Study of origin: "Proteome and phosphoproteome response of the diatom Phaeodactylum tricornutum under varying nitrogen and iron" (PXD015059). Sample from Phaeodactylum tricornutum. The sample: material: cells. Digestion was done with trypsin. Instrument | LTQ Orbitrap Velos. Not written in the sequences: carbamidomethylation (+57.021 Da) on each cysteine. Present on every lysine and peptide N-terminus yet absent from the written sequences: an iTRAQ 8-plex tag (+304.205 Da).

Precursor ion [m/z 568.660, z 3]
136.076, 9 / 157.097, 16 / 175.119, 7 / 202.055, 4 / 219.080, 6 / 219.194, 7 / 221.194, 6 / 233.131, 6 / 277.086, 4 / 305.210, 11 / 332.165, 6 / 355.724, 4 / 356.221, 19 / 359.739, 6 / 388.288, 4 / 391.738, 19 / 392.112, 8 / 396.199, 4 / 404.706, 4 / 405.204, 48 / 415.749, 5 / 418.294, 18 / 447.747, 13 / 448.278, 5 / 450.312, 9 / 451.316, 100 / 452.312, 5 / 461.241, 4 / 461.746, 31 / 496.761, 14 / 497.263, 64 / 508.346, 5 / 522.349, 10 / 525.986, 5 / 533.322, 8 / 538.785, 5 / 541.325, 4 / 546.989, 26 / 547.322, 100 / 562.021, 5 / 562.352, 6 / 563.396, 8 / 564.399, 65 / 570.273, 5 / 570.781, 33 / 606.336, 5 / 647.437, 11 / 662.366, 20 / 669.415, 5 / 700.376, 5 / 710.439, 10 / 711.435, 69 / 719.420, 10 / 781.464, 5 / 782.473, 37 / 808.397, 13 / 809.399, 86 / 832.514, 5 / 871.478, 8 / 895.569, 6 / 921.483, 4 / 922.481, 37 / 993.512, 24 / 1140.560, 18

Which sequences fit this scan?
IDEM[Oxidation]IAM[Oxidation]LK
Assignment confidence: 90%

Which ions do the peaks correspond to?
451.316 y1 +K
564.399 y2 +L
711.435 y3 +M[Oxidation]
356.221 y3^2+
782.473 y4 +A
391.738 y4^2+
448.278 y5^2+ +I
418.294 b1 +I
533.322 b2 +D
662.366 b3 +E
809.399 b4 +M[Oxidation]
922.481 b5 +I
993.512 b6 +A
1140.560 b7 +M[Oxidation]
647.437 y3-CH4SO
359.739 y4-CH4SO^2+
547.322 precursor-CH4SO^3+
219.080 internal AM[Oxidation]
277.086 internal EM[Oxidation]
332.165 internal M[Oxidation]IA
392.112 internal DEM[Oxidation]
305.210 intact tag

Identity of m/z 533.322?
The peak at m/z 533.322 is the ion b2, which here means the first 2 residues (ID), charge 1+.

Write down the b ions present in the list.
b1, b2, b3, b4, b5, b6 and b7.